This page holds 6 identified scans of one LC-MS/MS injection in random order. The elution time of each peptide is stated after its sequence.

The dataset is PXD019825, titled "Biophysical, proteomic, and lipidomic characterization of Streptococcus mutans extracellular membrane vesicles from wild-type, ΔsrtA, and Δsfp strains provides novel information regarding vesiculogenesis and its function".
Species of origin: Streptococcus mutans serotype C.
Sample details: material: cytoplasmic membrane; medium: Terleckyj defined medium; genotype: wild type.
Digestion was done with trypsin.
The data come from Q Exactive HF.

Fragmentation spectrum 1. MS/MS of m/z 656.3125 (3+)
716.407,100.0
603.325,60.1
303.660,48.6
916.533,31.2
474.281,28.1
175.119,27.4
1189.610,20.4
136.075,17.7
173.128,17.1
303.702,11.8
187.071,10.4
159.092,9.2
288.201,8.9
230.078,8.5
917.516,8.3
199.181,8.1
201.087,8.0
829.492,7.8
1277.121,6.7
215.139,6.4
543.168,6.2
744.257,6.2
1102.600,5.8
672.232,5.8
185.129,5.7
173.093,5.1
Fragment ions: y5 at 716.407; y4 at 603.325; y7 at 916.533; y3 at 474.281; y1 at 175.119; y10 at 1189.610; internal GE at 187.071; imm(W) at 159.092; y2 at 288.201; b2 at 230.078; y6 at 829.492; b5-NH3 at 543.168; y9 at 1102.600
Possible sequences:
- DNTNDFASGESILEWIR 0.99
Recorded at 127.4 min

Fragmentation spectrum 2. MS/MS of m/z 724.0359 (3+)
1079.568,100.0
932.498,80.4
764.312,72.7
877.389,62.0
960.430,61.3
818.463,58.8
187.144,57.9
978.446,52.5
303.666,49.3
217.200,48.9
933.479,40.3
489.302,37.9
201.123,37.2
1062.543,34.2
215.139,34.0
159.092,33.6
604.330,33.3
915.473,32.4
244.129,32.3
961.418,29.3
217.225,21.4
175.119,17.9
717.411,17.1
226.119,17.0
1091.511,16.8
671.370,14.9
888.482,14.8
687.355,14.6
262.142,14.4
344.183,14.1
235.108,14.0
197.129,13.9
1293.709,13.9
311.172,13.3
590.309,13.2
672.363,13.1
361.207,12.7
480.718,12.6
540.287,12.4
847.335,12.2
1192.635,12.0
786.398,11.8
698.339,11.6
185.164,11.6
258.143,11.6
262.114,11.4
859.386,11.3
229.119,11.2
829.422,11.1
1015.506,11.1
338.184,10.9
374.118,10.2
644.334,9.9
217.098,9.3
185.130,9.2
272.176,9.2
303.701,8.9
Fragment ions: y9 at 1079.568; y8 at 932.498; b6 at 764.312; b7 at 877.389; b8-H2O at 960.430; y7 at 818.463; internal IT-CO at 187.144; b8 at 978.446; y4 at 489.302; internal LD-CO at 201.123; y9-NH3 at 1062.543; internal IT at 215.139; y5 at 604.330; y8-NH3 at 915.473; y2-H2O at 244.129; b8-NH3 at 961.418; y6 at 717.411; b9 at 1091.511; y2 at 262.142; y3-NH3 at 344.183; a2 at 235.108; internal IT-H2O at 197.129; y11 at 1293.709; y3 at 361.207; b8-H2O++ at 480.718; y9++ at 540.287; y10 at 1192.635; internal KE at 258.143; b7-H2O at 859.386; internal LD at 229.119; internal EDE at 374.118
Possible sequences:
- FDKEDEITIFNTLDKVDK 0.99
Recorded at 85.2 min

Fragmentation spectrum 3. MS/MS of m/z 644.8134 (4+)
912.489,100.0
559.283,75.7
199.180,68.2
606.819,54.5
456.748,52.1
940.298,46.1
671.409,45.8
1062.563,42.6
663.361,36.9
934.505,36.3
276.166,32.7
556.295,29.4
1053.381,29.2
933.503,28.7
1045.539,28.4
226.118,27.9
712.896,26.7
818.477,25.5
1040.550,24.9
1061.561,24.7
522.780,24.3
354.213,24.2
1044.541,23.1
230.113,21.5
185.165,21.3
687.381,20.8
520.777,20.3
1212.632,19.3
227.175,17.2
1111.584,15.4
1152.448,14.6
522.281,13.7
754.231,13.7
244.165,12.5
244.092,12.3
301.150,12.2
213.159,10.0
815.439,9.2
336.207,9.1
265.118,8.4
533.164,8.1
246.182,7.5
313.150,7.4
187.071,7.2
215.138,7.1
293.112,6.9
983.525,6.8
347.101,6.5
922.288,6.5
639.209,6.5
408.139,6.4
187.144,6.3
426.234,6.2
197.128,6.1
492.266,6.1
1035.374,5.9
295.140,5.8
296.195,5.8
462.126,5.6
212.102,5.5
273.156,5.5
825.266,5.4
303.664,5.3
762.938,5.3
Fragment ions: y8 at 912.489; y5 at 559.283; y12++ at 606.819; y8++ at 456.748; b8 at 940.298; y13++ at 663.361; y2 at 276.166; y11++ at 556.295; b9 at 1053.381; internal PQ at 226.118; y14++ at 712.896; y10 at 1040.550; internal PQK at 354.213; internal TAG at 230.113; internal LV-CO at 185.165; y6 at 687.381; y10++ at 520.777; y12 at 1212.632; y11 at 1111.584; b10 at 1152.448; b6 at 754.231; internal TAGA at 301.150; internal LV at 213.159; y7 at 815.439; a2 at 265.118; internal AD at 187.071; internal IT at 215.138; b2 at 293.112; y9 at 983.525; internal DC[Carbamidomethyl]A at 347.101; b8-H2O at 922.288; b5 at 639.209; b3 at 408.139; internal IT-CO at 187.144; internal IT-H2O at 197.128; y9++ at 492.266; b9-H2O at 1035.374; internal DC[Carbamidomethyl]AD at 462.126; internal TAG-H2O at 212.102; b7 at 825.266
Possible sequences:
- YEDC[Carbamidomethyl]ADADLVVITAGAPQKPGETR 0.99
Apparently also in the isolation window: LIQDFPNTIVK (2+, m/z 644.37): b2 at 227.175; y2 at 246.182; y6 at 671.409; y7 at 818.477; y8 at 933.503; y9 at 1061.561
Recorded at 67.3 min

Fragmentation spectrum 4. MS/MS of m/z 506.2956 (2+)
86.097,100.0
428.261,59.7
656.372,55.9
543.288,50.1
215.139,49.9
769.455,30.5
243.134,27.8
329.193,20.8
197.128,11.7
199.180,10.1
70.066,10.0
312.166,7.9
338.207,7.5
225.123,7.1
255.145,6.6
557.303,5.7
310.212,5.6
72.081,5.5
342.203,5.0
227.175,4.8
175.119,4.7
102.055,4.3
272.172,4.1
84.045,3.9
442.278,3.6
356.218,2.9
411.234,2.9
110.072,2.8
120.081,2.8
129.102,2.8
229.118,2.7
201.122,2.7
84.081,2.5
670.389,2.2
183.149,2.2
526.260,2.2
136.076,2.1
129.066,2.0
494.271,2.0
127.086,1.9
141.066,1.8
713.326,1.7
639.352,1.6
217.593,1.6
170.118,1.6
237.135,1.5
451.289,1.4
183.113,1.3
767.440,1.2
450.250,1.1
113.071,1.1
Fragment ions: imm(L/I) at 86.097; y4 at 428.261; y6 at 656.372; y5 at 543.288; a2 at 215.139; y7 at 769.455; b2 at 243.134; y3 at 329.193; internal LI-CO at 199.180; imm(P) at 70.066; y3-NH3 at 312.166; b3-H2O at 338.207; b2-H2O at 225.123; y2-NH3 at 255.145; imm(V) at 72.081; internal ILD at 342.203; internal LI at 227.175; y1 at 175.119; a1 at 102.055; y2 at 272.172; imm(E-H2O) at 84.045; b3 at 356.218; y4-NH3 at 411.234; internal LD at 229.118; internal LD-CO at 201.122; y5-NH3 at 526.260; y6-NH3 at 639.352; b4-H2O at 451.289
Possible sequences:
- ELILDVGPR 0.99
Recorded at 63.1 min

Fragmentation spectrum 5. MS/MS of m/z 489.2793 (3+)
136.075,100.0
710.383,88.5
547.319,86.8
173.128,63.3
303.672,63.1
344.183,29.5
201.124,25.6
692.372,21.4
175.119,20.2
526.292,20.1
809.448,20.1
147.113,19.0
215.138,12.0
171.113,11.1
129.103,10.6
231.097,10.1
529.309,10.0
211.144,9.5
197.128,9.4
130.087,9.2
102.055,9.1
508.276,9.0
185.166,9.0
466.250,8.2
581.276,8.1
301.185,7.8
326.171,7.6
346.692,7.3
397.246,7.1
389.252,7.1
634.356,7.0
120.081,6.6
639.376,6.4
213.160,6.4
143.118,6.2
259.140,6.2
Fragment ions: imm(Y) at 136.075; y6 at 710.383; y5 at 547.319; a2 at 173.128; internal LTE at 344.183; b2 at 201.124; y6-H2O at 692.372; y1 at 175.119; y9++ at 526.292; y7 at 809.448; internal LT at 215.138; internal TE at 231.097; y5-H2O at 529.309; internal LT-H2O at 197.128; imm(E) at 102.055; internal LV-CO at 185.166; internal LTE-H2O at 326.171; y6-H2O++ at 346.692; b4-H2O at 397.246; y3 at 389.252; b6-H2O at 639.376; internal LV at 213.160; y2-NH3 at 259.140
Possible sequences:
- SLLTELVYGTLTR 0.99
Recorded at 123.1 min

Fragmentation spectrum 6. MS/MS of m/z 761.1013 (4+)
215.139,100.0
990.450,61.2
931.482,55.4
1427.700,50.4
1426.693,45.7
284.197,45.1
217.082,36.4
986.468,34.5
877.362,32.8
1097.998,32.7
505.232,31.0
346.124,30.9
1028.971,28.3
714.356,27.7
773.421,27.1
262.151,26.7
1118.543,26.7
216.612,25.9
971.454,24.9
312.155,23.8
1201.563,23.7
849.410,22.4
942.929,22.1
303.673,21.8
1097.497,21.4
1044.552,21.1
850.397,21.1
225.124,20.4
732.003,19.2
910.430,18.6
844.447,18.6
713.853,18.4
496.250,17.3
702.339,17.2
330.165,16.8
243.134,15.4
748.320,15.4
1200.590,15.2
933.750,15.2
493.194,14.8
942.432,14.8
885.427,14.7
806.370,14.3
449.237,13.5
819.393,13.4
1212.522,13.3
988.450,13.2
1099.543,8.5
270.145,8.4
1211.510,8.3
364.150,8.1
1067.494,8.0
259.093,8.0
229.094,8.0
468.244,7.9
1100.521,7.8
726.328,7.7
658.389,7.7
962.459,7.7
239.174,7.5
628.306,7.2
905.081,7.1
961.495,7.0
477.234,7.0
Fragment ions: a2 at 215.139; y8 at 990.450; y7 at 877.362; y18++ iso1 at 1097.998; y4 at 505.232; internal SEE at 346.124; y17++ at 1028.971; y2 at 262.151; y9 at 1118.543; y16++ at 971.454; b3-H2O at 312.155; y18++ at 1097.497; y14++ at 850.397; b2-H2O at 225.124; y18+++ at 732.003; b3 at 330.165; b2 at 243.134; y6 at 748.320; y23+++ at 933.750; internal SEEF at 493.194; y13-NH3++ at 806.370; b10-H2O at 1211.510; y9-H2O at 1100.521; y16-H2O++ at 962.459; y10++ at 628.306
Possible sequences:
- ELSEEFIHDELAQMNHKIEQDNESR 0.99
Apparently also in the isolation window: IGIIDNNNPETIHFYASSFK (3+, m/z 760.72): b3 at 284.197; y4 at 468.244; y7 at 849.410; y8 at 986.468; y12 at 1426.693
Recorded at 85.0 min